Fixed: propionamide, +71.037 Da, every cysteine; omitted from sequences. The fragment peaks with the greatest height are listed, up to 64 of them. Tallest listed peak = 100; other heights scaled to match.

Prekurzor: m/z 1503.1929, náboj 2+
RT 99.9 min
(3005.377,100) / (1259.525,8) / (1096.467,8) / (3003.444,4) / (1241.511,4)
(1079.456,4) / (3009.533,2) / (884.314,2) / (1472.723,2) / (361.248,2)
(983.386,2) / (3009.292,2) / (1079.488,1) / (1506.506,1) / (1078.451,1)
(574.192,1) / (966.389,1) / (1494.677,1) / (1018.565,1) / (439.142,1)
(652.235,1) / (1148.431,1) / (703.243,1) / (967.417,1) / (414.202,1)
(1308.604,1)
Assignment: EPSM[Oxidation]MEYVLYPLDLYNDSAYYALTK
How sure: 50%
Competing matches: EPSMM[Oxidation]EYVLYPLDLYNDSAYYALTK (prob. 40%)
The fragments leave the site open.
Protein: Cytoplasmic FMR1-interacting protein 2 (CYFIP2, Q96F07); Residues: 681-705; Protein's organism: Homo sapiens; Observed mass: 3004.371 Da
Assignments under the best match:
  361.248 y3
  1308.604 y11
  884.314 b7
  983.386 b8
  1096.467 b9
  1259.525 b10
  574.192 b5-H2O
  703.243 b6-H2O
  1078.451 b9-H2O
  1241.511 b10-H2O
  1494.677 precursor-NH3 2+
  3005.377 precursor

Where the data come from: The sample is from Homo sapiens. Conditions of this sample: material: cerebral cortex; clinical group: chronic traumatic encephalopathy; extract: sarkosyl-insoluble fraction. The enzyme used for digestion was trypsin. The instrument in this experiment was timsTOF Pro.